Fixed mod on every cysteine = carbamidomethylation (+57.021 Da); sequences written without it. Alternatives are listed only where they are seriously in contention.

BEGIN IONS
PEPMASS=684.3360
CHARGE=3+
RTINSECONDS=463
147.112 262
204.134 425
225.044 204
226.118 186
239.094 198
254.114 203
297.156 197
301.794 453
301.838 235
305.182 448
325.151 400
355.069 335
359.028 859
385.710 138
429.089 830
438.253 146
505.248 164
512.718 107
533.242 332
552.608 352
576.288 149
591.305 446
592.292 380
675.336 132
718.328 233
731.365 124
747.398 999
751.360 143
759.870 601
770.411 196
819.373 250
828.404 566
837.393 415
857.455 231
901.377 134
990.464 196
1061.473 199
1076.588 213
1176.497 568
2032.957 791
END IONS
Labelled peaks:
147.11: y1
204.13: y2
226.12: a3
254.11: b3
297.16: a4
305.18: y3
325.15: b4
438.25: y9 2+
505.25: a6
533.24: b6
591.31: y6
718.33: b8
731.37: y15 2+
747.40: y8
751.36: y16-NH3 2+
759.87: y16 2+
819.37: b9
828.40: y17 2+
1061.47: b12
1176.50: b13
ID: [Gln->pyro-Glu]-QAAAAHGQTNGADKGVNATTGK, 99%
Precursor mass error: +1.6 ppm
Protein match: Peroxisomal ATPase PEX1 (SMACR_08047, A0A8S8ZSN9)
Residues: 1162-1183
Species: Sordaria macrospora
Order not shown by the fragments: Q1-A3, N10-A12, G15-V16, N17-T19

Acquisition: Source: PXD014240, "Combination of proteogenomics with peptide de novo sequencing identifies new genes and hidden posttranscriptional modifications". Sample source (organism): Sordaria macrospora. Sample conditions: strain: R19027 (wild type); genotype: wild type; genome: PRJNA391581; material: mycelium; time: 7 days; medium: BMM liquid medium; method: trypsin digestion, pH 8. The proteins had been digested by trypsin.